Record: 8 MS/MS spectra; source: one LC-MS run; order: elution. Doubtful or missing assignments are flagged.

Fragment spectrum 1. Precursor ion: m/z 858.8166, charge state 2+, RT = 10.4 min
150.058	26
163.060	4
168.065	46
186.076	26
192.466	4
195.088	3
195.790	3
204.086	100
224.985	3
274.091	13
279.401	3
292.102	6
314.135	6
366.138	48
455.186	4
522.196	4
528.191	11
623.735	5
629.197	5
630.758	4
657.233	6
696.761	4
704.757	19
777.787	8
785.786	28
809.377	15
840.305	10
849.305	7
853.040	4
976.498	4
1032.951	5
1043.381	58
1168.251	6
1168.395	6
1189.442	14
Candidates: no confident match

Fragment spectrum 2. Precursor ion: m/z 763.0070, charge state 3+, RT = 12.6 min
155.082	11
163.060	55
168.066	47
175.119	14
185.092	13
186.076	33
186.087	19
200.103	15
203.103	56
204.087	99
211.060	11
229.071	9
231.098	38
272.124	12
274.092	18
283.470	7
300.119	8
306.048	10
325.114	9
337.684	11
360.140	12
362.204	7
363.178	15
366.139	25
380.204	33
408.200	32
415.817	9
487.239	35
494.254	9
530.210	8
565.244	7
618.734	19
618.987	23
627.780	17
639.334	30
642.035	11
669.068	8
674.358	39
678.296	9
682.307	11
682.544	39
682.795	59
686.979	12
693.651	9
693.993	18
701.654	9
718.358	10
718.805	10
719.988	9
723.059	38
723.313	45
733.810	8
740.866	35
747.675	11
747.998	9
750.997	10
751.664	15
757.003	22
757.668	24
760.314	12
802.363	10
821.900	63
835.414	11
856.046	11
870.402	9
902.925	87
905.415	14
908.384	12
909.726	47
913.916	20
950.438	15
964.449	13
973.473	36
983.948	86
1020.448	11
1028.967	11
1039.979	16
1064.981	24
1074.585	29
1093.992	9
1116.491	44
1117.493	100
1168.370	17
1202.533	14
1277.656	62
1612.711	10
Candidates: {"TEETSKETSESQDSEKENTK": "strong, 90%"}
Interpreted peaks: 682.795 y12-NH3++; 203.103 a2+; 231.098 b2+; 757.003 p-H2O+++; 913.916 y16++; 950.438 y8+; 905.415 y16-NH3++; 964.449 y17++; 360.140 b3+; 835.414 y7+; 682.307 y12-H2O++; 1028.967 y18++; 870.402 y15++; 530.210 b5-H2O+; 362.204 y3+

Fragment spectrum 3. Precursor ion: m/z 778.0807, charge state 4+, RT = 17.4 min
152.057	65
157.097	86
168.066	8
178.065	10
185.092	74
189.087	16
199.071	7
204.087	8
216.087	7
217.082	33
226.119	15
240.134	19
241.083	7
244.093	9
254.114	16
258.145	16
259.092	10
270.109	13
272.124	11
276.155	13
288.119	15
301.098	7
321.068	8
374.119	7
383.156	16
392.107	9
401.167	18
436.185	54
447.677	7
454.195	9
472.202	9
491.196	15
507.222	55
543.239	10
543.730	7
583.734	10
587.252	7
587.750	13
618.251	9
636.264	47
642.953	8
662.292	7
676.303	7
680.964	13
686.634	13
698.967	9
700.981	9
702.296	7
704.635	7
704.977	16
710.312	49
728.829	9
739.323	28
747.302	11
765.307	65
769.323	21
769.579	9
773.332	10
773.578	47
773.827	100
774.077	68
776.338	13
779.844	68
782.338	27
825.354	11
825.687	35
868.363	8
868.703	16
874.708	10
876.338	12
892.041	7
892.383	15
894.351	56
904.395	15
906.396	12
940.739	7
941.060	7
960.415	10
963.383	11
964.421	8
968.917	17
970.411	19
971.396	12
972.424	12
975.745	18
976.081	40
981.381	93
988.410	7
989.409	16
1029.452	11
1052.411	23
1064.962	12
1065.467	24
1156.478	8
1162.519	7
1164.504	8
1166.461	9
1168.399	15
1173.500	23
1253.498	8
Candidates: {"SPSEAADEEKEPQKNESSNASEEEAC(+57.02)EK": "very strong, 99%"}
Interpreted peaks: 773.827 p-NH3++++; 981.381 y8+; 157.097 a2+; 185.092 b2+; 774.077 p-NH3++++ M+1; 765.307 y6+; 894.351 y7+; 507.222 y4+; 436.185 y3+; 710.312 b20+++; 636.264 y5+; 773.578 p-H2O++++; 976.081 y26+++ M+1; 217.082 int(SE); 739.323 b21+++; 782.338 b22+++; 1065.467 b20++ M+1; 1052.411 y9+; 1173.500 b11+; 401.167 b4+; 975.745 y26+++; 968.917 y17++; 258.145 y2-H2O+; 868.703 b24+++ M+1; 383.156 y6++; 189.087 int(SE-CO); 254.114 y4++; 491.196 y8++; 288.119 int(SEA); 226.119 int(PQ); 892.383 b25+++ M+1; 686.634 b19+++; 276.155 y2+; 270.109 int(SEA-H2O); 876.338 y7-H2O+; 972.424 b18++; 1064.962 b20++; 1029.452 b19++; 272.124 b3+; 825.354 b23+++; 963.383 y8-H2O+; 747.302 y6-H2O+; 583.734 y10++; 259.092 int(EE); 543.239 b6+; 454.195 b5-H2O+; 618.251 y5-H2O+; 244.093 int(NE); 472.202 b5+; 1166.461 y10+; 1253.498 y11+; 1164.504 b22-NH3++; 868.363 b24+++; 1156.478 b11-NH3+; 241.083 int(EE-H2O); 374.119 int(DEE); 199.071 int(SE-H2O); 988.410 b27+++; 892.041 b25+++; 587.252 b11++; 447.677 y7++

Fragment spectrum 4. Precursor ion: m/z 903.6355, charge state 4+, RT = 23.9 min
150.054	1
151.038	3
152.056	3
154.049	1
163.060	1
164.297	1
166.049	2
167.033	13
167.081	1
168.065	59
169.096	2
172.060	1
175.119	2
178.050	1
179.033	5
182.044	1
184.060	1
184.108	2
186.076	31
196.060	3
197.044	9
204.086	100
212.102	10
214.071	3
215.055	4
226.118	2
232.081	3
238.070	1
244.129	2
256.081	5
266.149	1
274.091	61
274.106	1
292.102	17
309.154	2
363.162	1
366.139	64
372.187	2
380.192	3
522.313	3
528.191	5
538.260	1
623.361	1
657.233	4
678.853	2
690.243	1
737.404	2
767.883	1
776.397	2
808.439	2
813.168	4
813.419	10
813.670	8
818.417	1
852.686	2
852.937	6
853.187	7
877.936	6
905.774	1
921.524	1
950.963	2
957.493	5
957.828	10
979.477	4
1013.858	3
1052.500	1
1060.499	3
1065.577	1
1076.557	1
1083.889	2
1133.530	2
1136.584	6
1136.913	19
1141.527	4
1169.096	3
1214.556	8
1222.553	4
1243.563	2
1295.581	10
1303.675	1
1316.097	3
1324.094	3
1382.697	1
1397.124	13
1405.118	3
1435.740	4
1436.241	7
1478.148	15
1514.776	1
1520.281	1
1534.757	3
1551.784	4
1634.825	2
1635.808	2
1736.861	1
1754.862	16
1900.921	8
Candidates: no confident match

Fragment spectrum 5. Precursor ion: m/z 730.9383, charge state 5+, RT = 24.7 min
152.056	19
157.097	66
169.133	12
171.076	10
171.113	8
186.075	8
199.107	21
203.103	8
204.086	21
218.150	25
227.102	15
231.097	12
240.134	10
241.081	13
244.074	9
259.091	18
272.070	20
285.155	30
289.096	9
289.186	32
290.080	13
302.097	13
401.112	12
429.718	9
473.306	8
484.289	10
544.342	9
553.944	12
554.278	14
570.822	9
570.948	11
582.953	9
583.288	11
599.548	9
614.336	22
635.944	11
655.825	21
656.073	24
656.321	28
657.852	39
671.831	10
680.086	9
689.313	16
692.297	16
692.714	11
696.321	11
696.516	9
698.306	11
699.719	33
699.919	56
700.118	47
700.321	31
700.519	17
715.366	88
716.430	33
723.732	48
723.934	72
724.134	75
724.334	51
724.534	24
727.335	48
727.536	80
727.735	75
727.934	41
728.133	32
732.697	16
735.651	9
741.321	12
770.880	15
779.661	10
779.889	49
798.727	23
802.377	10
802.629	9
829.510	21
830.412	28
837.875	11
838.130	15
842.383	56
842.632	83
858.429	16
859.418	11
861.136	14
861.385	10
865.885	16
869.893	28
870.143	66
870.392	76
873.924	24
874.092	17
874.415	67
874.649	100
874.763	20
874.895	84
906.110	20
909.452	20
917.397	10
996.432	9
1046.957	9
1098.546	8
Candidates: {"GVQC(+57.02)EEEEEEKKDSGVASTEDSSSSHITAAAIAAK": "weak, 45%", "GVQC(+57.02)EEEEEEKKDSGVASTEDSSSSHITAAALAAK": "weak, 45%"}
Interpreted peaks, taking the likeliest candidate: 715.366 y15++; 727.536 p-NH3^5; 727.735 p-NH3^5 M+1; 157.097 b2+; 699.919 y33^5 M+1; 779.889 y16++; 727.335 p-H2O^5; 700.118 y33^5 M+2; 727.934 p-NH3^5 M+2; 657.852 y14++; 716.430 y8+; 699.719 y33^5; 728.133 p-NH3^5 M+3; 289.186 y3+; 700.321 y33^5 M+3; 285.155 b3+; 830.412 y17++; 218.150 y2+; 873.924 y18++; 614.336 y13++; 829.510 y9+; 909.452 y19++; 770.880 y16-H2O++; 554.278 y17+++ M+1; 741.321 b20+++; 553.944 y17+++; 583.288 y18+++ M+1; 698.306 b19+++; 779.661 b21+++; 917.397 b16++; 582.953 y18+++; 544.342 y6+; 570.822 y12++; 996.432 b18++; 1046.957 b19++; 473.306 y5+

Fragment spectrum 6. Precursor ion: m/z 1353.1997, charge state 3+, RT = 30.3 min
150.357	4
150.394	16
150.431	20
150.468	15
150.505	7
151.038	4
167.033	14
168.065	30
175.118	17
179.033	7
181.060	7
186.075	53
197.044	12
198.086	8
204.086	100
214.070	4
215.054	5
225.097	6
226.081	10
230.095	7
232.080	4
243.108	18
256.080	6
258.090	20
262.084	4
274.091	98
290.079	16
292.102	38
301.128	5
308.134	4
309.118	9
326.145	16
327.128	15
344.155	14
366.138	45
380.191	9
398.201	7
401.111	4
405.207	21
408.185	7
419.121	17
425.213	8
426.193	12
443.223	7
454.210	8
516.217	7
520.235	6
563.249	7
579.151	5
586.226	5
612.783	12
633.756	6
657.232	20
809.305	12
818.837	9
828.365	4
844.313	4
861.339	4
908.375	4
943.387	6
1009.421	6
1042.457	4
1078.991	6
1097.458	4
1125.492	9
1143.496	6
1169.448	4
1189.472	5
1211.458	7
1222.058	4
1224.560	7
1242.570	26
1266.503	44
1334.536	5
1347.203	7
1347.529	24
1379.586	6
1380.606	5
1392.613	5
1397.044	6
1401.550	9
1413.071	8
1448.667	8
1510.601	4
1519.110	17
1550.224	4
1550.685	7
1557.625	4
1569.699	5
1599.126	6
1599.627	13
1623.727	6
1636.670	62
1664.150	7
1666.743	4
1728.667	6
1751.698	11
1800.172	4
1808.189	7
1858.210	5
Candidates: {"QNTVC(+57.02)EEC(+57.02)PDGTYSDEANHVDPC(+57.02)LPC(+57.02)TVC(+57.02)EDTER": "very strong, 99%"}
Interpreted peaks: 1636.670 y13+; 1266.503 y10+; 1347.529 p-NH3+++; 405.207 y3+; 243.108 b2+; 419.121 int(C(+57.02)EE); 175.118 y1+; 1519.110 y26++; 326.145 b3-H2O+; 327.128 b3-NH3+; 344.155 b3+; 1599.627 y27++ M+1; 426.193 b4-NH3+; 809.305 y6+; 1751.698 y14+; 226.081 b2-NH3+; 818.837 y13++; 425.213 b4-H2O+; 1413.071 y24++; 1347.203 p-H2O+++; 1211.458 b21++; 1808.189 y30++; 443.223 b4+; 520.235 y4+; 1599.126 y27++; 1379.586 y11+; 633.756 y10++; 225.097 b2-H2O+; 1009.421 y8+; 586.226 b5-NH3+; 579.151 int(C(+57.02)EEC(+57.02)); 401.111 int(C(+57.02)EE-H2O); 844.313 b7-NH3+; 1169.448 y9+; 908.375 y7+; 861.339 b7+; 1510.601 y26-NH3++

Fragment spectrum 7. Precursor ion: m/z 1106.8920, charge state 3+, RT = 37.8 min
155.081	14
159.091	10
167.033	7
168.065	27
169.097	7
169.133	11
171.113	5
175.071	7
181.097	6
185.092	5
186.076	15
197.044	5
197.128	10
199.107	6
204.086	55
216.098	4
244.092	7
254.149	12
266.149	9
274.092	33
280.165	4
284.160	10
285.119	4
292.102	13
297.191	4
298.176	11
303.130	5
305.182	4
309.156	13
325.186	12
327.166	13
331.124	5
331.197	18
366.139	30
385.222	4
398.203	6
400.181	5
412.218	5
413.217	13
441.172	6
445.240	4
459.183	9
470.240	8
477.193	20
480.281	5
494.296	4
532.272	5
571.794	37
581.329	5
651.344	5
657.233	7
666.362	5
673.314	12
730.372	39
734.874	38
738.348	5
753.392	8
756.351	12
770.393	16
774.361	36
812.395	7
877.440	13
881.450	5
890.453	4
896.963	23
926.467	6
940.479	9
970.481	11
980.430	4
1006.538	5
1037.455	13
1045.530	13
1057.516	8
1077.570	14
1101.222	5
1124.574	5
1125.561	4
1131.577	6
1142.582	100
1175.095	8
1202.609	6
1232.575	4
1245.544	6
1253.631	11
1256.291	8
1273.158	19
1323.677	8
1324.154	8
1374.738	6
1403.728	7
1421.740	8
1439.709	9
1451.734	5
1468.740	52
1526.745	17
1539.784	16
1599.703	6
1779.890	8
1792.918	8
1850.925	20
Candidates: {"SSSSQPVTPVSPVWSPGVAPTQPPAFPTSNPSK": "very strong, 99%"}
Interpreted peaks: 1142.582 y11+; 1468.740 y14+; 730.372 y7+; 734.874 y14++; 571.794 y11++; 774.361 b8+; 896.963 y18++; 1850.925 b19+; 477.193 b5+; 1273.158 y25++; 331.197 y3+; 1526.745 b15+; 1539.784 y15+; 770.393 y15++; 155.081 int(PG); 309.156 int(PTQ-H2O); 1045.530 y10+; 327.166 int(PTQ); 413.217 int(PPAF); 877.440 y8+; 254.149 int(PGV); 673.314 b7+; 756.351 b8-H2O+; 325.186 int(QPV); 169.133 int(PV-CO); 970.481 b10+; 298.176 int(PVT); 1253.631 b13+; 197.128 int(PV); 284.160 int(PVS); 159.091 immonium W; 459.183 b5-H2O+; 266.149 int(PPA); 940.479 y19++; 1439.709 b14+; 1779.890 b18+; 1057.516 b11+; 1323.677 y26++; 1421.740 y28++; 470.240 int(SPVW); 1792.918 y18+; 1175.095 y23++; 244.092 b3-H2O+; 175.071 b2+; 169.097 int(AP); 199.107 int(TP); 181.097 int(TP-H2O); 398.203 int(APTQ); 1131.577 y22++; 303.130 int(SSQ); 1101.222 p-NH3+++; 185.092 int(SP); 532.272 y5+; 400.181 int(SSQP); 171.113 int(VA); 581.329 int(PVTPVS); 412.218 int(SQPV); 666.362 int(PVSPVW); 480.281 int(PVSPV); 331.124 b4-H2O+; 1124.574 y11-H2O+; 216.098 int(SQ); 280.165 int(PVT-H2O); 1125.561 y11-NH3+; 285.119 int(SSQ-H2O); 445.240 y4+; 494.296 int(PVTPV)

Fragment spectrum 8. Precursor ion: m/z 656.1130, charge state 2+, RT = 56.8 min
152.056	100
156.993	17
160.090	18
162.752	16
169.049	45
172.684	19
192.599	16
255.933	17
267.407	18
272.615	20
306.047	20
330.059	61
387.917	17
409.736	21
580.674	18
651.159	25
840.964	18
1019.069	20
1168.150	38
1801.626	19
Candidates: unidentified

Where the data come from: Protease used: trypsin. The peptide ions were fragmented by HCD.